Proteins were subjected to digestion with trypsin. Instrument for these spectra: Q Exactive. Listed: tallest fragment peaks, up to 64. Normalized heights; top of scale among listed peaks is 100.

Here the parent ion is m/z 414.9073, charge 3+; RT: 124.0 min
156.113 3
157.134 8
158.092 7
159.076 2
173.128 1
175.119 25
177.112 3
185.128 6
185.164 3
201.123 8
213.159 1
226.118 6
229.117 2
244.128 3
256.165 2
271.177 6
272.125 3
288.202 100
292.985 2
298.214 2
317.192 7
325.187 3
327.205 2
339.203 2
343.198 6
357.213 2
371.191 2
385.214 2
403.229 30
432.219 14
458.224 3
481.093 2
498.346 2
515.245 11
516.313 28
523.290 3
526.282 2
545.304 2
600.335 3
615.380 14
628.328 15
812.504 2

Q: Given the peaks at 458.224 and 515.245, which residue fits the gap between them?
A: Difference 57.021, in line with glycine (G) (residue mass 57.021).

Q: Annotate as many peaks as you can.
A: 175.119 y1 +R | 288.202 y2 +L | 403.229 y3 +D | 516.313 y4 +L | 615.380 y5 +V | 244.128 b2 +DK | 343.198 b3 +V | 458.224 b4 +D | 515.245 b5 +G | 628.328 b6 +I | 158.092 y1-NH3 | 271.177 y2-NH3 | 385.214 y3-H2O | 226.118 b2-H2O | 325.187 b3-H2O | 526.282 b10-NH3 2+ | 600.335 a6 | 185.164 internal IV-CO | 201.123 internal LD-CO | 213.159 internal IV | 229.117 internal LD | 272.125 internal VDG

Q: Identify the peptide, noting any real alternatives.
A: DKVDGIVLDLR
Conf.: confident
Alternative assignments: none close

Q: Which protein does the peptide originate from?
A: Periplasmic tail-specific protease (prc, Q9HYY3), residues 410 to 420.